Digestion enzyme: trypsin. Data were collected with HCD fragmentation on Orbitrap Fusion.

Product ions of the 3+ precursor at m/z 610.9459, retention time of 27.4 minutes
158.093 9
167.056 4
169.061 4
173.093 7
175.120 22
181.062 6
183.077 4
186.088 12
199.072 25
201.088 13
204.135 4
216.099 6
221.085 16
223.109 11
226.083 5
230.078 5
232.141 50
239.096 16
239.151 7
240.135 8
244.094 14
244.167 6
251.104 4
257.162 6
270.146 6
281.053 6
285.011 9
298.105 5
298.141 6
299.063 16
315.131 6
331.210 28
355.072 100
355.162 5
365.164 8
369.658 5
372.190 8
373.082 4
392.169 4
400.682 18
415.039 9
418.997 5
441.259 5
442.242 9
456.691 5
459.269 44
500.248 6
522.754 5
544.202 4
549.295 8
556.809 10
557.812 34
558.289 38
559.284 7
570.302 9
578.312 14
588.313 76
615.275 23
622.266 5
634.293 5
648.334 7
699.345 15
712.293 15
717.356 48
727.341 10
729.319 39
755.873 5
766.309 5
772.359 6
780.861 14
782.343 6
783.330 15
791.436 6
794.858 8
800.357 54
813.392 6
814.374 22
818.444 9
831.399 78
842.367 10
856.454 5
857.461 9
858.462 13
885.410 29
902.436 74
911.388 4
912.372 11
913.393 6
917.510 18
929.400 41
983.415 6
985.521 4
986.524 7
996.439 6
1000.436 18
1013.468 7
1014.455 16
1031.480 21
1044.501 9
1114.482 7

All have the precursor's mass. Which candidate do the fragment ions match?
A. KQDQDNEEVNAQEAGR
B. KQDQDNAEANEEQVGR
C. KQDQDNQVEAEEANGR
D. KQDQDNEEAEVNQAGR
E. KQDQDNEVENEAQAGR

KQDQDNAEANEEQVGR, labeled B. Totals of matched b and y ions: 9 for A, 21 for B, 9 for C, 9 for D and 9 for E.

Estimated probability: 99%
Explained peaks: 158.093 y1-NH3, 173.093 internal-AE-CO, 175.120 y1, 183.077 internal-AE-H2O, 186.088 internal-NA, 201.088 internal-AE, 216.099 internal-QD-CO, 230.078 internal-DN, 232.141 y2, 239.151 b2-H2O, 240.135 b2-NH3, 244.094 internal-QD, 257.162 b2, 315.131 internal-NAE, 331.210 y3, 355.162 b3-NH3, 365.164 b6²⁺, 372.190 b3, 392.169 b7-NH3²⁺, 400.682 b7²⁺, 441.259 y4-H2O, 442.242 y4-NH3, 456.691 b8-NH3²⁺, 459.269 y4, 500.248 b4, 570.302 y5-H2O, 588.313 y5, 615.275 b5, 622.266 b11²⁺, 699.345 y6-H2O, 712.293 b6-NH3, 717.356 y6, 729.319 b6, 772.359 a7, 782.343 b7-H2O, 783.330 b7-NH3, 800.357 b7, 813.392 y7-H2O, 814.374 y7-NH3, 831.399 y7, 885.410 y8-NH3, 902.436 y8, 911.388 b8-H2O, 912.372 b8-NH3, 929.400 b8, 983.415 b9-NH3, 1000.436 b9, 1013.468 y9-H2O, 1014.455 y9-NH3, 1031.480 y9, 1114.482 b10